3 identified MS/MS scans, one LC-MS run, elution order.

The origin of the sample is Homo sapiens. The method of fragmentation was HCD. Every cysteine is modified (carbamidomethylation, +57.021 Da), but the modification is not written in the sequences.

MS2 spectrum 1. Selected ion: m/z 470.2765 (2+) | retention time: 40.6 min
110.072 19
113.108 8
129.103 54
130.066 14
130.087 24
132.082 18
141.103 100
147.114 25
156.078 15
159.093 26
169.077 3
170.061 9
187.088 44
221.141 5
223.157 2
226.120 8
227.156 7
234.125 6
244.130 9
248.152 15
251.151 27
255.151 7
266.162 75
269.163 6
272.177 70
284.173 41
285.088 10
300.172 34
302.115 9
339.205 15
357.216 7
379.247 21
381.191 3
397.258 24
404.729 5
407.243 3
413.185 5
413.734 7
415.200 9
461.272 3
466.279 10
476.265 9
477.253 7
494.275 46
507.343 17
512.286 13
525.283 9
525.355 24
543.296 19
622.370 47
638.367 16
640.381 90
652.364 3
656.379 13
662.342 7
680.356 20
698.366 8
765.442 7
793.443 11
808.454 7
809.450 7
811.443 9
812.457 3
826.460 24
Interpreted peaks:
ion	m/z
Imm-H	110.07
y1-H2O	129.10
y1-NH3	130.09
y1	147.11
Imm-W	159.09
internal IH-CO	223.16
internal DK	244.13
internal IH	251.15
y2-H2O	266.16
a2	272.18
y2	284.17
b2	300.17
internal WD	302.12
internal DKI	357.22
y3-H2O	379.25
y3	397.26
y6-H2O++	404.73
y6++	413.73
b3	415.20
prec-H2O++	461.27
internal DKIH	494.28
y4-H2O	507.34
b4-H2O	525.28
y4	525.36
b4	543.30
y5-H2O	622.37
b5-H2O	638.37
y5	640.38
b5	656.38
a6	765.44
b6	793.44
y6-H2O	808.45
y6	826.46
Peptide: LWDKIHK - 99%
Intensity explained: 67%
Order not shown by the fragments: none

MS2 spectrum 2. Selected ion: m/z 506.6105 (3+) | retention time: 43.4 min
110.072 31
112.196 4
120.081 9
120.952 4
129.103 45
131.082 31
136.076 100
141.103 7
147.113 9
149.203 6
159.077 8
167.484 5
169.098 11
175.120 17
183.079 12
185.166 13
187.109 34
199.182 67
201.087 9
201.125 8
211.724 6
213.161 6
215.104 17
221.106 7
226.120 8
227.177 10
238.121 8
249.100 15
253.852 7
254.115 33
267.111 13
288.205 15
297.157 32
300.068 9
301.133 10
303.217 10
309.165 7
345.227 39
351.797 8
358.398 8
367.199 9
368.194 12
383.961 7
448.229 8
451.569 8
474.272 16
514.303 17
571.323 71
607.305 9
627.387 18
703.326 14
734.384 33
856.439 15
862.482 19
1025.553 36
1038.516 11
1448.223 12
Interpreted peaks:
ion	m/z
Imm-H	110.07
Imm-Y	136.08
y1	175.12
a2	199.18
b2	227.18
internal EH-H2O	249.10
internal EH	267.11
y2	288.21
internal HY	301.13
y3	345.23
y4	474.27
y5	571.32
b10-NH3++	607.31
y6	734.38
y7	862.48
y8	1025.55
Peptide: LIEHYKYPEGIR - 99%
Intensity explained: 49%
Order not shown by the fragments: E3-H4

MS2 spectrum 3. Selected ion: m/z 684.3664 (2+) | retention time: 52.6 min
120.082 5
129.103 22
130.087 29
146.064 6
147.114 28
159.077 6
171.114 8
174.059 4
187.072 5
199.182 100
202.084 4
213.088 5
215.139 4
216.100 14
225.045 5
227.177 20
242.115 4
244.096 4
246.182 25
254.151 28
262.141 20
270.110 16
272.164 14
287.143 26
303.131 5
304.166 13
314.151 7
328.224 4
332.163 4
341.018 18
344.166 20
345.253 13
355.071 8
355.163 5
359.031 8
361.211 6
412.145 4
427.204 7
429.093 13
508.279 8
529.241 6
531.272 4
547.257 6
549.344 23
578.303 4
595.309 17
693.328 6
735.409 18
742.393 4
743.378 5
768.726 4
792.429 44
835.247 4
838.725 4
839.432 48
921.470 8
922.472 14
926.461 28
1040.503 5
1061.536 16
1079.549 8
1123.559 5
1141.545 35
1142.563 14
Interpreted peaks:
ion	m/z
Imm-F	120.08
y1-H2O	129.10
y1-NH3	130.09
y1	147.11
a2	199.18
internal NS	202.08
internal IT	215.14
internal TN	216.10
b2	227.18
y2	262.14
internal TNS	303.13
internal SPF-H2O	314.15
b3	328.22
internal SPF	332.16
y3	361.21
y4	508.28
internal PFSFV	578.30
y5	595.31
internal PFSFVD	693.33
y7	839.43
y8	926.46
y9	1040.50
y10-H2O	1123.56
y10	1141.55
Peptide: LITNSPFSFVDK - 99%
Intensity explained: 49%
Order not shown by the fragments: P6-F7